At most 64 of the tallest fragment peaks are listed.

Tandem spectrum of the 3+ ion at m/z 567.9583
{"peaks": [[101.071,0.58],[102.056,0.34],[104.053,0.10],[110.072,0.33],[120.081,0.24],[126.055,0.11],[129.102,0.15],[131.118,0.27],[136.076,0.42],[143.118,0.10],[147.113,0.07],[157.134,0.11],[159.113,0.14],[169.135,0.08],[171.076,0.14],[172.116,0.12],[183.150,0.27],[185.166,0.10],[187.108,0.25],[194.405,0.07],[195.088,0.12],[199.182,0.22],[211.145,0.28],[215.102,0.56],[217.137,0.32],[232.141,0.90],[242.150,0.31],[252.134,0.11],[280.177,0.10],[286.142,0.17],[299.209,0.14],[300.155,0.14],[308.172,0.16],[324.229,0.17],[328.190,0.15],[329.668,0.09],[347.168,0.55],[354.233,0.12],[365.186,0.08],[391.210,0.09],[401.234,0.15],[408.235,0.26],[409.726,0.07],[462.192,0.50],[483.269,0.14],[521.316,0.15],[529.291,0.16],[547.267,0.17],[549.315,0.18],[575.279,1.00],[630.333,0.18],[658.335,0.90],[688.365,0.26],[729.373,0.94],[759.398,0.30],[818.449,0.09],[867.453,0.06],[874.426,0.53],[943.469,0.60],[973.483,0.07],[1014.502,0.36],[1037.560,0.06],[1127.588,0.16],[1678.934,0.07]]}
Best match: RMLQEAVDALIDN(deam)GR
ID confidence: confident
Chemical formula: C70H120N22O25S | Matched intensity: 62% | Bond coverage: 11 of 14 | Source protein: DNA-directed RNA polymerase subunit beta' (rpoC, P37871) | Measured neutral mass: 1700.853 Da | Order taken from the database: R1-L3, G14-R15
Fragment assignments: {"y2": 232.141, "y3": 347.168, "y4": 462.192, "y5": 575.279, "y6": 688.365, "y7": 759.398, "y8": 874.426, "y9": 973.483, "b3": 401.234, "b4": 529.291, "b5": 658.335, "b5++": 329.668, "b6": 729.373, "b6++": 365.186, "b8": 943.469, "b9": 1014.502, "b10": 1127.588, "internal VD-CO": 187.108, "internal VD": 215.102, "internal LQ": 242.150, "internal AVD": 286.142, "internal EAV": 300.155, "imm Q": 101.071, "imm E": 102.056, "imm M": 104.053}

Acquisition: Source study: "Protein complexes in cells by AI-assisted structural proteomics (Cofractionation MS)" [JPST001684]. Source species: Bacillus subtilis subsp. subtilis str. 168. Sample conditions: strain: 168. Proteins were proteolysed with trypsin. Spectra were acquired on Q Exactive.